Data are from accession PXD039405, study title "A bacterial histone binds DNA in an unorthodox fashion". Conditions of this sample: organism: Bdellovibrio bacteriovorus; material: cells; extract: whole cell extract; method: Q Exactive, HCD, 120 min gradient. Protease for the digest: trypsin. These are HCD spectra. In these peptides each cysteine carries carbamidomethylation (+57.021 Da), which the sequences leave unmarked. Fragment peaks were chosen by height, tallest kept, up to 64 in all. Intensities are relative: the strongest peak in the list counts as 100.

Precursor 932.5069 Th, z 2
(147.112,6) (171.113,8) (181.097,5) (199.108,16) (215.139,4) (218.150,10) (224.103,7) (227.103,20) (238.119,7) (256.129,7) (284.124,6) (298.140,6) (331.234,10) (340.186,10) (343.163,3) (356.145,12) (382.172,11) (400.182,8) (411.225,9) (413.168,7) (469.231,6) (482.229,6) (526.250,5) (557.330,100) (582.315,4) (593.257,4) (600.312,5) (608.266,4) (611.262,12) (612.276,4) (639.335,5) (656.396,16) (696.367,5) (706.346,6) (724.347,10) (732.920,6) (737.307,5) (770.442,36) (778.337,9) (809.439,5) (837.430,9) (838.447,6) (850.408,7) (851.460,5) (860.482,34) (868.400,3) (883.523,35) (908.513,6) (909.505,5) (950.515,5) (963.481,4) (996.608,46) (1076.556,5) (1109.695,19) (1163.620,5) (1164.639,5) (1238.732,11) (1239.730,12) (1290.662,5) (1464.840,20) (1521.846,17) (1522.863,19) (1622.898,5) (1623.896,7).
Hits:
1. GSPTGPEEILINVPELAK (0.99)
Modified residues: none; Precursor error: +0.2 ppm; Bonds covered: 14 of 17; From protein: Oligopeptidase B (B9G79_03490, A0A1Z3N5E9); Position in protein: 122-139; Protein's organism: Bdellovibrio bacteriovorus; Order not fixed by the main ion series: G1-S2, P6-E7, P14-E15
Identified fragments: y1 (147.112), y2 (218.150), y3 (331.234), y5 (557.330), y6 (656.396), y7 (770.442), y8 (883.523), y9 (996.608), y10 (1109.695), y11 (1238.732), y13 (1464.840), y13(2+) (732.920), y14 (1521.846), y15 (1622.898), y16(2+) (860.482), b4 (343.163), b5 (400.182), b9 (868.400), b3-H2O (224.103), b5-H2O (382.172), b7-H2O (608.266), b8-H2O (737.307), b10-H2O (963.481), b11-H2O (1076.556), b13-NH3 (1290.662), int(PT-CO) (171.113), int(PT-H2O) (181.097), int(PT) (199.108), int(PE) (227.103), int(PTG-H2O) (238.119), int(PTG) (256.129), int(GPE) (284.124), int(PEL) (340.186), int(PEE) (356.145), int(PELA) (411.225), int(GPEE) (413.168), int(PEEI) (469.231), int(PEEIL) (582.315), y11+i (1239.730), y15+i (1623.896)